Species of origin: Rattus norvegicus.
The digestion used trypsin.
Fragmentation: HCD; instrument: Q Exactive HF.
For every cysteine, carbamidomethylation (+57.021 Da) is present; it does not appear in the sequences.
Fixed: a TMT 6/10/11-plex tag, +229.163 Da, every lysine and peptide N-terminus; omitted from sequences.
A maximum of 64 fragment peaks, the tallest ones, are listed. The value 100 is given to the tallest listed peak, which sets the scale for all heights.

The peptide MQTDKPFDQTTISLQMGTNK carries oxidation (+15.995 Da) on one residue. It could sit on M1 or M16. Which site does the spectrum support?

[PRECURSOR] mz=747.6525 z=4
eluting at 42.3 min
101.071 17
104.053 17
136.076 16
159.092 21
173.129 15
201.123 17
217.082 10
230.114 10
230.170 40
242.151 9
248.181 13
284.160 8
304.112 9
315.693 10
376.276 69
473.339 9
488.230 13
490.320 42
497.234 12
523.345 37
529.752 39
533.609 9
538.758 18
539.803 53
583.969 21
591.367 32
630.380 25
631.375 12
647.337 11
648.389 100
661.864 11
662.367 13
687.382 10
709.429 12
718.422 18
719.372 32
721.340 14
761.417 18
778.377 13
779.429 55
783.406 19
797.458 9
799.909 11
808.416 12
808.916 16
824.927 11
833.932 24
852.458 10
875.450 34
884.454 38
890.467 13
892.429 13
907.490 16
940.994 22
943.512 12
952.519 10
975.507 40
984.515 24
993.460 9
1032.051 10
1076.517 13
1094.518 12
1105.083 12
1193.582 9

Answer: M1 (M(+15.99)QTDKPFDQTTISLQMGTNK). The modification must be on M1, not on M16, to fit b5^2+ at 539.803, y5 at 779.429 and b11^2+ at 884.454.

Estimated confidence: firm, 99%
Assignments:
ion	m/z
y1	376.276
y2	490.320
y3	591.367
y4	648.389
y5	779.429
y6	907.490
b4	721.340
b5^2+	539.803
b7^2+	661.864
b8^2+	719.372
b9^2+	783.406
b10^2+	833.932
b11^2+	884.454
b12^2+	940.994
b13^2+	984.515
b15^2+	1105.083
y4-H2O	630.380
y4-H2O^2+	315.693
y5-H2O	761.417
y6-NH3	890.467
b10-H2O^2+	824.927
b11-H2O^2+	875.450
b13-H2O^2+	975.507
b14-H2O^2+	1032.051
internal IS-CO	173.129
internal IS	201.123
internal TD	217.082
internal QT	230.114
internal LQ	242.151
Q immonium	101.071
M immonium	104.053
whole tag	230.170
b7^2+ 13C	662.367